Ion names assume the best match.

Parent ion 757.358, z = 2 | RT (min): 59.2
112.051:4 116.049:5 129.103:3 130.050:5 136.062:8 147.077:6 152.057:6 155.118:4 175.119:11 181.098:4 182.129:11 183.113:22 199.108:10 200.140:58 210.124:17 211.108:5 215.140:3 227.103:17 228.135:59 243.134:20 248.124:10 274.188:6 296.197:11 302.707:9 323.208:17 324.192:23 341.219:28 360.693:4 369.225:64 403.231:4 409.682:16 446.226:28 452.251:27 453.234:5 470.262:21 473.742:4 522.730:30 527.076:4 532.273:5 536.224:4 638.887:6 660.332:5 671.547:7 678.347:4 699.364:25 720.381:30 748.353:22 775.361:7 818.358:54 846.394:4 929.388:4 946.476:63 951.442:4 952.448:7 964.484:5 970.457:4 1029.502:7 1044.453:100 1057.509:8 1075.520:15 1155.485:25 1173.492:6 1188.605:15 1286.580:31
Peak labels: y1 at 175.119 | y3 at 369.225 | y4 at 536.224 | y7 at 818.358 | y7 2+ at 409.682 | y9 at 1044.453 | y9 2+ at 522.730 | y10 at 1173.492 | y11 at 1286.580 | b2 at 228.135 | b3 at 341.219 | b4 at 470.262 | y7-H3PO4 at 720.381 | y7-H3PO4 2+ at 360.693 | y8-H2O at 929.388 | y9-H3PO4 at 946.476 | y9-H3PO4 2+ at 473.742 | y10-H3PO4 at 1075.520 | y10-H2O at 1155.485 | y11-H3PO4 at 1188.605 | b2-H2O at 210.124 | b2-NH3 at 211.108 | b3-H2O at 323.208 | b3-NH3 at 324.192 | b4-H2O at 452.251 | b4-NH3 at 453.234 | b6-H2O at 678.347 | a2 at 200.140 | prec-H2O 2+ at 748.353 | internal EP-CO at 199.108 | internal IE-CO at 215.140 | internal EP at 227.103 | internal IE at 243.134
Candidate: QVIEPEPGQS(ph)PPR
Confidence in the match: 0.99
Calculated monoisotopic mass: 1512.6974 Da
Cleavages seen: 7 of 12
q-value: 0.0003
From protein: Phospholipid phosphatase-related protein type 4 (PLPPR4, Q7Z2D5)
Measured neutral mass: 1512.701 Da
Specificity: one end was not made by the enzyme
Residues the ladder does not order: Q1-V2, P5-E6, P7-Q9

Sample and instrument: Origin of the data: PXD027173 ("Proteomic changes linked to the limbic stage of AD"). Sample from Homo sapiens. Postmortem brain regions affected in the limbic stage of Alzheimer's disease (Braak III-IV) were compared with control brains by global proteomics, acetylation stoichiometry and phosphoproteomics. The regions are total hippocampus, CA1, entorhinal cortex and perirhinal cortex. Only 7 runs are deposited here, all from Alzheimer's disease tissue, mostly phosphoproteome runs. Experimental condition: material: brain tissue, hippocampal formation; clinical group: Alzheimer's disease (Braak stage III-IV); extract: Fe(III)-IMAC phosphopeptide enrichment. The proteins had been digested by trypsin. The mass spectrometer used was Q Exactive HF, with HCD as the fragmentation method.